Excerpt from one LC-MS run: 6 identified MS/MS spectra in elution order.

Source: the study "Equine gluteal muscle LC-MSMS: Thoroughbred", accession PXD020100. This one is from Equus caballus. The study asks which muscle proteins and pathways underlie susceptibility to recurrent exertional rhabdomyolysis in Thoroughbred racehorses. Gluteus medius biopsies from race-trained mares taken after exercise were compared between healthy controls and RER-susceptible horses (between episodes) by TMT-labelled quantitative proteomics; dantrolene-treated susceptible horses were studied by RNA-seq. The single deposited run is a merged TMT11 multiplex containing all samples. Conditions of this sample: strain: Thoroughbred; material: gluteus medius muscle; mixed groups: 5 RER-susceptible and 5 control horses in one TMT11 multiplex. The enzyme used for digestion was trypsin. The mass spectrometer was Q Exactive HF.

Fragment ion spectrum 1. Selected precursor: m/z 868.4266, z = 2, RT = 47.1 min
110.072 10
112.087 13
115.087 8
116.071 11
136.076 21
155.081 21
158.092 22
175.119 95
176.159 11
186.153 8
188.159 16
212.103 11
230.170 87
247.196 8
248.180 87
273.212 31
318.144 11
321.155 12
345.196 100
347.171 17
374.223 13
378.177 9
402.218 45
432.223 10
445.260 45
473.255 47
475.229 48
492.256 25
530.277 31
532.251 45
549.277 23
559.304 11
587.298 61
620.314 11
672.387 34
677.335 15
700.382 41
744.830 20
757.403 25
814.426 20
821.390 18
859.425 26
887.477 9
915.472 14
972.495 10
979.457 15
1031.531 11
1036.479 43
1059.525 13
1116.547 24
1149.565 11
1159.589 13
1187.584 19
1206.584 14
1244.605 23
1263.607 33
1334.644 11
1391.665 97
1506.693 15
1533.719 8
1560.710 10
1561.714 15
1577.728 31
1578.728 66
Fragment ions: 175.119 y1 | 492.256 y4 | 549.277 y5 | 620.314 y6 | 677.335 y7 | 821.390 y9 | 979.457 y11 | 1036.479 y12 | 1149.565 y13 | 1206.584 y14 | 1263.607 y15 | 1334.644 y16 | 1391.665 y17 | 345.196 b1 | 402.218 b2 | 473.255 b3 | 530.277 b4 | 587.298 b5 | 700.382 b6 | 757.403 b7 | 814.426 b8 | 915.472 b9 | 972.495 b10 | 1059.525 b11 | 1116.547 b12 | 1187.584 b13 | 1244.605 b14 | 158.092 y1-17 | 321.155 y2-17 | 378.177 y3-17 | 475.229 y4-17 | 532.251 y5-17 | 374.223 a2 | 445.260 a3 | 559.304 a5 | 672.387 a6 | 887.477 a9 | 1031.531 a11 | 1159.589 a13 | 859.425 precursor-18(2+) | 155.081 internal GP | 212.103 internal GPG | 318.144 internal PGY | 112.087 imm(R-17) | 136.076 imm(Y) | 230.170 cleaved tag
Possible sequences: {"(tmt)-DGAGGLGGTGSGAGPGYR": "99%"}

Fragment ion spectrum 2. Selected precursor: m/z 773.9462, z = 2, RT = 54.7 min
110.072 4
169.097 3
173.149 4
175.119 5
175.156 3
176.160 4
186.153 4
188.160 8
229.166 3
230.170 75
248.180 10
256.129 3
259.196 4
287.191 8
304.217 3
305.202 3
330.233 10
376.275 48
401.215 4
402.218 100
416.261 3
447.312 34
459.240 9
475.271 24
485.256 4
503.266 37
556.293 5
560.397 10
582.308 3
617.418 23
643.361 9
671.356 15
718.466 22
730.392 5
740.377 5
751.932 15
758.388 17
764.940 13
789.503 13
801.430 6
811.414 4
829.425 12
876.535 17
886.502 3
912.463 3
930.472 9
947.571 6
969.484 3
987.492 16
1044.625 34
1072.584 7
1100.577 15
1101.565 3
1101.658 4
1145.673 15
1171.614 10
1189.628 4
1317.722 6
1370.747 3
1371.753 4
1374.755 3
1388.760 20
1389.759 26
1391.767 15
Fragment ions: 376.275 y1 | 447.312 y2 | 560.397 y3 | 617.418 y4 | 718.466 y5 | 789.503 y6 | 876.535 y7 | 947.571 y8 | 1044.625 y9 | 1145.673 y10 | 287.191 b1 | 402.218 b2 | 503.266 b3 | 671.356 b5 | 758.388 b6 | 829.425 b7 | 930.472 b8 | 987.492 b9 | 1100.577 b10 | 1171.614 b11 | 485.256 b3-18 | 582.308 b4-18 | 740.377 b6-18 | 811.414 b7-18 | 912.463 b8-18 | 969.484 b9-18 | 259.196 a1 | 475.271 a3 | 643.361 a5 | 730.392 a6 | 801.430 a7 | 1072.584 a10 | 764.940 precursor-18(2+) | 169.097 internal PA | 256.129 internal PAS | 230.170 cleaved tag
Possible sequences: {"(tmt)-GDTPASATGLAK(tmt)": "99%"}

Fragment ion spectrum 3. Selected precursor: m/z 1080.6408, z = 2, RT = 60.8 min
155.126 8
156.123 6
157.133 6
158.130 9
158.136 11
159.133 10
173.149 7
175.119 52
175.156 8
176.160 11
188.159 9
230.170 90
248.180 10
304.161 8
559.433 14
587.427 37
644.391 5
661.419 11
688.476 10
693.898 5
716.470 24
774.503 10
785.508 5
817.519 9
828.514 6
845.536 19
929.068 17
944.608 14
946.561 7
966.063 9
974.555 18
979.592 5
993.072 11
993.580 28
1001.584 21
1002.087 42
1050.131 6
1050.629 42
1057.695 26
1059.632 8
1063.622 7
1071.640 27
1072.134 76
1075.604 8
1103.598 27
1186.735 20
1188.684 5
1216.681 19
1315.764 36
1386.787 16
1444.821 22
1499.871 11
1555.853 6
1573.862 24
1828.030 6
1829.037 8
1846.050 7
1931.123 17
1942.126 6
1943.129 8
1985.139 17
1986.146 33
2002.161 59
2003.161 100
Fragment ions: 175.119 y1 | 304.161 y2 | 661.419 y3 | 774.503 y4 | 845.536 y5 | 944.608 y6 | 1057.695 y7 | 1186.735 y8 | 1444.821 y10 | 1573.862 y11 | 587.427 b1 | 716.470 b2 | 974.555 b4 | 1103.598 b5 | 1216.681 b6 | 1386.787 b8 | 693.898 b8(2+) | 1499.871 b9 | 929.068 b10(2+) | 993.580 b11(2+) | 644.391 y3-17 | 828.514 y5-17 | 1555.853 y11-18 | 559.433 a1 | 688.476 a2 | 817.519 a3 | 946.561 a4 | 1075.604 a5 | 1188.684 a6 | 1071.640 precursor-18(2+) | 1072.134 precursor-17(2+) | 230.170 cleaved tag
Possible sequences: {"(tmt)-K(tmt)EEEELVALK(tmt)ER": "99%"}

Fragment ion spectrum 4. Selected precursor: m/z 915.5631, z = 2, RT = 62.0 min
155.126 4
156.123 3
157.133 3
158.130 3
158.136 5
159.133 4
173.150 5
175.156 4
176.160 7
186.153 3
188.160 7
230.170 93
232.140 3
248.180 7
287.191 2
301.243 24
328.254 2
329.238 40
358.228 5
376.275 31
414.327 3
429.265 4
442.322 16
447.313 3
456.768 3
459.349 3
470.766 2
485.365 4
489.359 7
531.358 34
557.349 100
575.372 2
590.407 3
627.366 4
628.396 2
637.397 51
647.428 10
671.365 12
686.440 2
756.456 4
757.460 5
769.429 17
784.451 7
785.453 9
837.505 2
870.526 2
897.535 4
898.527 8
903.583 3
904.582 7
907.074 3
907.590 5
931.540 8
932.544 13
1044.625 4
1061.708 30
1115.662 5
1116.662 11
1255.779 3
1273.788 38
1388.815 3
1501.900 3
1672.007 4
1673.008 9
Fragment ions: 376.275 y1 | 489.359 y2 | 590.407 y3 | 647.428 y4 | 1061.708 y6 | 531.358 y6(2+) | 1273.788 y8 | 637.397 y8(2+) | 1388.815 y9 | 1501.900 y10 | 329.238 b1 | 442.322 b2 | 557.349 b3 | 769.429 b5 | 1255.779 y8-18 | 628.396 y8-18(2+) | 301.243 a1 | 414.327 a2 | 627.366 internal PDGK(tmt) | 230.170 cleaved tag
Possible sequences: {"(tmt)-VLDPDGK(tmt)GTIK(tmt)": "99%"}
Another precursor seems to contribute: (tmt)-GAAQNIIPASTGAAK(tmt) (2+), giving 358.228 b2 | 429.265 b3 | 447.313 y2 | 575.372 y4 | 671.365 b5 | 784.451 b6 | 897.535 b7 | 931.540 y8 | 1044.625 y9

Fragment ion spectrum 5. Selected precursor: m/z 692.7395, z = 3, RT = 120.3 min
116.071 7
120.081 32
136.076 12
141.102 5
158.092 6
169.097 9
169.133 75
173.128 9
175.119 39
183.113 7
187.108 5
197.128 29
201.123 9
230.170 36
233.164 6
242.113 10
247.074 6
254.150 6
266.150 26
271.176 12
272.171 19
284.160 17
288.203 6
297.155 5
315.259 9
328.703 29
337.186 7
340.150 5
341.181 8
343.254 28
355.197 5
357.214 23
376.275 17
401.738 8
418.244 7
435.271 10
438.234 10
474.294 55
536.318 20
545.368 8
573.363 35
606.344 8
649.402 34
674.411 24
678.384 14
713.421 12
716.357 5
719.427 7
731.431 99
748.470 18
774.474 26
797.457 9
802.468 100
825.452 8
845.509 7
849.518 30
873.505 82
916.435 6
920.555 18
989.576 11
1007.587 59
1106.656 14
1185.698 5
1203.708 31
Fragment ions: 175.119 y1 | 288.203 y2 | 435.271 y3 | 536.318 y4 | 649.402 y5 | 748.470 y6 | 849.518 y7 | 920.555 y8 | 1007.587 y9 | 1106.656 y10 | 1203.708 y11 | 343.254 b1 | 474.294 b2 | 573.363 b3 | 674.411 b4 | 731.431 b5 | 802.468 b6 | 873.505 b7 | 158.092 y1-17 | 271.176 y2-17 | 418.244 y3-17 | 989.576 y9-18 | 1185.698 y11-18 | 713.421 b5-18 | 315.259 a1 | 545.368 a3 | 774.474 a6 | 845.509 a7 | 141.102 internal AP-28 | 169.097 internal AP | 169.133 internal PV-28 | 173.128 internal VT-28 | 183.113 internal VT-18 | 187.108 internal VS | 197.128 internal PV | 201.123 internal VT | 266.150 internal PVS-18 | 284.160 internal PVS | 297.155 internal GAAP | 355.197 internal APVS | 120.081 imm(F) | 230.170 cleaved tag
Possible sequences: {"(tmt)-LMVTGAAPVSATVLTFLR": "99%"}

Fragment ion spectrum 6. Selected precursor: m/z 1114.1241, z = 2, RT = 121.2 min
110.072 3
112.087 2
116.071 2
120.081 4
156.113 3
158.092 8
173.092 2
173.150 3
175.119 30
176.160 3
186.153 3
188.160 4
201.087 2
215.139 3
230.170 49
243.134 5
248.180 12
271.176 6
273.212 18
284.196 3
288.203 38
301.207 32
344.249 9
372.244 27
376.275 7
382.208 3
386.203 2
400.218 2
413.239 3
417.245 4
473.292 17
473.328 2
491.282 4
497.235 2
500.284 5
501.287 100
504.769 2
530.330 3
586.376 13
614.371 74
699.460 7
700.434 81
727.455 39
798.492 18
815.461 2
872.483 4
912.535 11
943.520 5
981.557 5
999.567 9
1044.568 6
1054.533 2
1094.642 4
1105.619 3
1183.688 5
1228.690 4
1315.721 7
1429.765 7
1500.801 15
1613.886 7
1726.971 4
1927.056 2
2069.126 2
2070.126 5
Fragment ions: 175.119 y1 | 288.203 y2 | 417.245 y3 | 530.330 y4 | 700.434 y6 | 815.461 y7 | 872.483 y8 | 943.520 y9 | 1044.568 y10 | 1228.690 y12 | 1315.721 y13 | 1429.765 y14 | 1500.801 y15 | 1613.886 y16 | 1726.971 y17 | 1927.056 y19 | 301.207 b1 | 372.244 b2 | 501.287 b3 | 614.371 b4 | 727.455 b5 | 798.492 b6 | 912.535 b7 | 999.567 b8 | 1183.688 b10 | 158.092 y1-17 | 271.176 y2-17 | 400.218 y3-17 | 981.557 b8-18 | 1094.642 b9-18 | 273.212 a1 | 344.249 a2 | 473.292 a3 | 586.376 a4 | 699.460 a5 | 1105.619 precursor-17(2+) | 173.092 internal AT | 201.087 internal AE | 215.139 internal EL-28 | 243.134 internal EL | 284.196 internal GLI | 386.203 internal IANS | 413.239 internal GLIE | 112.087 imm(R-17) | 230.170 cleaved tag
Possible sequences: {"(tmt)-AAELIANSLATAGDGLIELR": "99%"}